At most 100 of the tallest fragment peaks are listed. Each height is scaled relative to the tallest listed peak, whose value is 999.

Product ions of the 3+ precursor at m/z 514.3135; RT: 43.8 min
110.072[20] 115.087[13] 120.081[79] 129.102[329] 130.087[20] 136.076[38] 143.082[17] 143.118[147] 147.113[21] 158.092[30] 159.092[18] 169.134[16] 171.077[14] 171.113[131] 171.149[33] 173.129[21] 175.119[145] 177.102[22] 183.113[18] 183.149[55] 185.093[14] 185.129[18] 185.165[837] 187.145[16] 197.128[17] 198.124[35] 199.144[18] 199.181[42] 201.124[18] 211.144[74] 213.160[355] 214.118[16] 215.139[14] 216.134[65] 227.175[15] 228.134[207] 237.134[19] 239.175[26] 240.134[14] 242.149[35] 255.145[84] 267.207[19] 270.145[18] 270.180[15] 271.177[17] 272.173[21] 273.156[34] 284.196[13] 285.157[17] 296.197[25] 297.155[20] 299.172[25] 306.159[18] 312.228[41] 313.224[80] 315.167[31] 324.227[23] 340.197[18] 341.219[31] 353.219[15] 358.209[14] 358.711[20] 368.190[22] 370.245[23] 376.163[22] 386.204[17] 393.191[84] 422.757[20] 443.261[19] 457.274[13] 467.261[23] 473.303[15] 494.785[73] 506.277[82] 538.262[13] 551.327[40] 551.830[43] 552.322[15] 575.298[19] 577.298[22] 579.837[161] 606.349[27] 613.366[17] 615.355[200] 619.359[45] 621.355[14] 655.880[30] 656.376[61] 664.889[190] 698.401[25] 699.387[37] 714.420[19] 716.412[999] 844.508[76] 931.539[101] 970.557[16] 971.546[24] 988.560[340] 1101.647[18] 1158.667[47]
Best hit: LVVAGLGSKPLISMR (prob. 99%)
Formula: C69H125N19O18S; Calculated monoisotopic mass: 1539.9171 Da; Matched intensity: 81%; Taxon: Homo sapiens; Observed mass: 1539.919 Da
Matched peaks:
143.12 int. VA-CO
158.09 y1-NH3
171.11 int. VA
171.15 int. VV-CO
173.13 int. IS-CO
175.12 y1
183.11 int. IS-H2O
183.15 int. PL-CO
185.17 a2
198.12 int. SK-H2O
199.14 int. VV
199.18 int. LI-CO
201.12 int. IS
211.14 int. PL
213.16 b2
216.13 int. SK
227.18 int. LI
228.13 int. VAG
242.15 int. AGL
255.15 int. GSK-H2O
270.18 int. VVA
273.16 int. GSK
299.17 int. AGLG
306.16 y2
312.23 b3
315.17 int. GLGS
324.23 int. PLI
341.22 int. VAGL
358.71 y6++
376.16 y3-NH3
393.19 y3
422.76 y7++
494.79 y9++
506.28 y4
551.33 y10++
551.83 y10++ 13C
579.84 y11++
606.35 y12-H2O++
615.36 y12++
619.36 y5
655.88 y13-H2O++
656.38 y13-NH3++
664.89 y13++
698.40 y6-H2O
699.39 y6-NH3
714.42 y14++
716.41 y6
844.51 y7
931.54 y8
970.56 y9-H2O
988.56 y9
1101.65 y10
1158.67 y11

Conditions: Sample: Homo sapiens. Fragmentation mode: HCD.